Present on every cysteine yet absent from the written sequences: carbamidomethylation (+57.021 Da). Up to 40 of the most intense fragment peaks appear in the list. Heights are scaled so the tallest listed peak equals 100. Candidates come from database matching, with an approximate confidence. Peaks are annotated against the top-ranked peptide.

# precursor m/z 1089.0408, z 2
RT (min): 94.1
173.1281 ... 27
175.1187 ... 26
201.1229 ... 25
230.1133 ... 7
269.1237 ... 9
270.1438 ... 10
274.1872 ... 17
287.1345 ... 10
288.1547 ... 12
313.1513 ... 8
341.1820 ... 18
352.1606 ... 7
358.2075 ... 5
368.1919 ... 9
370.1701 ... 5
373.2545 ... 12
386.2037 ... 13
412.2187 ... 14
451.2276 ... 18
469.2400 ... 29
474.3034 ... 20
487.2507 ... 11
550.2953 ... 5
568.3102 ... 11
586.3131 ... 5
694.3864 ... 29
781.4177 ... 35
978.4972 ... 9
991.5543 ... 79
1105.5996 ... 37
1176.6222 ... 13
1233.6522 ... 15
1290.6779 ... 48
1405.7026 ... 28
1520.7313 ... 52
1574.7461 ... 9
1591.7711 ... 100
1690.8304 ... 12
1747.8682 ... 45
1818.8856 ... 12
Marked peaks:
- y(16), 1591.7711
- y(9), 991.5543
- y(15), 1520.7313
- y(13), 1290.6779
- y(18), 1747.8682
- y(10), 1105.5996
- y(7), 781.4177
- b(6)-H2O, 469.2400
- y(6), 694.3864
- y(14), 1405.7026
- a(2), 173.1281
- y(1), 175.1187
- b(2), 201.1229
- y(4), 474.3034
- b(4)-H2O, 341.1820
- y(2), 274.1872
- y(12), 1233.6522
- b(5)-H2O, 412.2187
- y(11), 1176.6222
- y(17), 1690.8304
- b(3), 288.1547
- y(3), 373.2545
- y(19), 1818.8856
- b(6), 487.2507
- b(7)-H2O, 568.3102
- SAAG internal, 287.1345
- b(3)-H2O, 270.1438
- y(16)-NH3, 1574.7461
- SAA internal, 230.1133
- b(7), 586.3131
Top candidate: TVSAAGVADDGGANPLSGYTVVR 99%
Molecular formula: C92H149N27O34
Calculated monoisotopic mass: 2176.0760 Da
Precursor error: -4.1 ppm
Cleavages seen: 19 of 22
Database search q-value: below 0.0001
Source protein: Uncharacterized protein (SPO3350, Q5LN62)
Residues: 50-72
Protein's organism: Ruegeria pomeroyi
Observed mass: 2176.067 Da
Residues the ladder does not order: T1-V2, P15-L16, G18-Y19

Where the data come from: The study covers Alteromonas macleodii and Ruegeria pomeroyi DSS-3. Sample details: strain: DSS-3; material: cells; medium: acetate. Peptides were generated by digestion with trypsin. Instrument used: Orbitrap Fusion.